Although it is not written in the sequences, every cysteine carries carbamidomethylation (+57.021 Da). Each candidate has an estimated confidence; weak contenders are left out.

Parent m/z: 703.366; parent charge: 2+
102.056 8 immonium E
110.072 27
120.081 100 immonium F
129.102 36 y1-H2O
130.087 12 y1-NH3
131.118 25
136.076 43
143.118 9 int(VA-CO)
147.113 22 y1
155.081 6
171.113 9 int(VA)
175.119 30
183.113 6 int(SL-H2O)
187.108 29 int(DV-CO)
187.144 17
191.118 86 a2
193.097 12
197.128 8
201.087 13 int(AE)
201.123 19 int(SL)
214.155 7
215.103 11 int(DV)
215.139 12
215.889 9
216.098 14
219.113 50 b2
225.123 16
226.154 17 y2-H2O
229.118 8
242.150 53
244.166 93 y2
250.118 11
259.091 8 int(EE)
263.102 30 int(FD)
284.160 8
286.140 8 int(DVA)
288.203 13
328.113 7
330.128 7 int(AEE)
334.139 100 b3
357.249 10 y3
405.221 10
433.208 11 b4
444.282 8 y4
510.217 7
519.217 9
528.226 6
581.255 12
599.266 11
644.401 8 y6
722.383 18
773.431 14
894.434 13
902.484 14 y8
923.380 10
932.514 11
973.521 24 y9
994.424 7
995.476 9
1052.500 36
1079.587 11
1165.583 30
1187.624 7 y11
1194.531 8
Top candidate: AFDVAEESLSIPK (confidence 99%)
Modifications: none
Elemental formula: C63H100N14O22
Explained intensity: 58%
Backbone bonds with an ion: 9 of 12
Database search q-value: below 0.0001
Measured neutral mass: 1404.717 Da
Order not shown by the fragments: A1-F2, S8-L9

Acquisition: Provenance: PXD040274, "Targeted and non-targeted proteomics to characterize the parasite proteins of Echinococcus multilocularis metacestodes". Organism(s): Echinococcus multilocularis. Recorded for this sample: material: metacestode vesicle tissue; method: nanoLC C18, Q Exactive, data-dependent label-free. Digestion protease: trypsin. The experiment used HCD for fragmentation.